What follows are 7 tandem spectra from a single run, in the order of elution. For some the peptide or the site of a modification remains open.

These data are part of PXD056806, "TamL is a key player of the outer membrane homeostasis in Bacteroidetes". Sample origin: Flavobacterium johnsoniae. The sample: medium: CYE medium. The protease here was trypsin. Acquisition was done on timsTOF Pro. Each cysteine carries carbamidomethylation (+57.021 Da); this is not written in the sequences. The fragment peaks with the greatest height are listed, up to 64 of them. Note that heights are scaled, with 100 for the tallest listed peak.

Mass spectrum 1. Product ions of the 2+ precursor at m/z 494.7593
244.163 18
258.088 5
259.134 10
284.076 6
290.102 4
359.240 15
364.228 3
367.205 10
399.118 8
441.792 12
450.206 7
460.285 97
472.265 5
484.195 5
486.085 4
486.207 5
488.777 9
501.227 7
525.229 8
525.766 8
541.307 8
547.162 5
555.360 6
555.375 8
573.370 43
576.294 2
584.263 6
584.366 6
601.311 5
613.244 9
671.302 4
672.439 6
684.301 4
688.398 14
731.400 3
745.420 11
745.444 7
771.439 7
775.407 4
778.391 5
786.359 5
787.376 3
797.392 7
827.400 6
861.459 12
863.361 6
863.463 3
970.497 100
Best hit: unidentified

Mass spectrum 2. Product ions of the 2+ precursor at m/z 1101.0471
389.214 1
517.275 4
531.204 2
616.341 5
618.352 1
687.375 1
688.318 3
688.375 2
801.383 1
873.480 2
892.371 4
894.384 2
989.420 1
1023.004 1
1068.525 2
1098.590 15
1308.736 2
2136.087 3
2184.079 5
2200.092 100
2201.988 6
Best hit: GVITDSDGM[Oxidation]PLPGASVAVQGGQK isolated at M+1 [90%]
Peak identities:
p: 2200.092
y12: 1098.590
y6: 616.341
b9: 892.371
y5: 517.275
b7: 688.318
y7 isotope: 688.375
y9: 873.480
y14: 1308.736
y4: 389.214
y7: 687.375
b10: 989.420

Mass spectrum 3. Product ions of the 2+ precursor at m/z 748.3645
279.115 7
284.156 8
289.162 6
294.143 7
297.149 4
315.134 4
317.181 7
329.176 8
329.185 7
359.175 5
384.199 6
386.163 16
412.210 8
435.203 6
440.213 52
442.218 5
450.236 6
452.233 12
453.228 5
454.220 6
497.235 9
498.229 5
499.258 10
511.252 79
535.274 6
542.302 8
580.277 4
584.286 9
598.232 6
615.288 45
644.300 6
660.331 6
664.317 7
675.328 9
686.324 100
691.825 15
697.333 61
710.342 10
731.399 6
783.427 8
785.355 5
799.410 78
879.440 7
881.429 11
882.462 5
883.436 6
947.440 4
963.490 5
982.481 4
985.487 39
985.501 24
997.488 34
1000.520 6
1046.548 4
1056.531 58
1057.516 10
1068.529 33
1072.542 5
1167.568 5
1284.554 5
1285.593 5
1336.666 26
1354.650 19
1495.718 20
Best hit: no reliable match

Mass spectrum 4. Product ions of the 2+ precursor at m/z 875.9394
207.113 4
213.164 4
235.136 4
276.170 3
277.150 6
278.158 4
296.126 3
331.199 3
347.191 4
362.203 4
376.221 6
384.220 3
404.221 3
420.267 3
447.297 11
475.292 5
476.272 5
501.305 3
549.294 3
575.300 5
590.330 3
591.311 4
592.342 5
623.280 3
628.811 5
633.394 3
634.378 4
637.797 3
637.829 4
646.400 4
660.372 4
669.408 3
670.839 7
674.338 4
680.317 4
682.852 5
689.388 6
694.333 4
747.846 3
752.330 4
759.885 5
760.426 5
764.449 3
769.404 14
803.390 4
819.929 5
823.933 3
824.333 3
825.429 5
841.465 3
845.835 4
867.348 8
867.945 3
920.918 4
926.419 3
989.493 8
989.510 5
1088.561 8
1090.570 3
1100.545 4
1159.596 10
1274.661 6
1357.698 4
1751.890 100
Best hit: no peptide assigned

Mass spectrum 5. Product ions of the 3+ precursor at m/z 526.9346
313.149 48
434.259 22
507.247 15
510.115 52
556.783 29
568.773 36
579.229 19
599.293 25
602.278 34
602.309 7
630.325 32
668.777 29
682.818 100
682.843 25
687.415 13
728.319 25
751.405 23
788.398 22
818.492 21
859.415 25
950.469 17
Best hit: unassigned

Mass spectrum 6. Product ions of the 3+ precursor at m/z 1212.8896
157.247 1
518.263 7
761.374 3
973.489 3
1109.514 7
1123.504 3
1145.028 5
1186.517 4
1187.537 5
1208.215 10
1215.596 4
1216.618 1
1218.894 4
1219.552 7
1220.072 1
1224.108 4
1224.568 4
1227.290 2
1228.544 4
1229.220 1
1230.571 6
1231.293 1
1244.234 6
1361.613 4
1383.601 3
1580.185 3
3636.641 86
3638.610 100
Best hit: no reliable match

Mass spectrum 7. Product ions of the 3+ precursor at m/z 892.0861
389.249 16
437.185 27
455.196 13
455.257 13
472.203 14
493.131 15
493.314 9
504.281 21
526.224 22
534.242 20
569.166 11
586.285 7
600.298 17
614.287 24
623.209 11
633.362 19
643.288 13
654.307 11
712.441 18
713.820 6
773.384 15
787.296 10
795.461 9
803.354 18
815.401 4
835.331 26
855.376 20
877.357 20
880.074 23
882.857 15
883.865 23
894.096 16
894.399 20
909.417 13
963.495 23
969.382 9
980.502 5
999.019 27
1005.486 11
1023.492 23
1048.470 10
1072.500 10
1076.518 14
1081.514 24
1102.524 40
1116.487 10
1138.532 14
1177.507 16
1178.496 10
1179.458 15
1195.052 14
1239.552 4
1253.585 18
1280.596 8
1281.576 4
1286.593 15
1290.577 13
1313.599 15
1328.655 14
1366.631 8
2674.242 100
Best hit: unassigned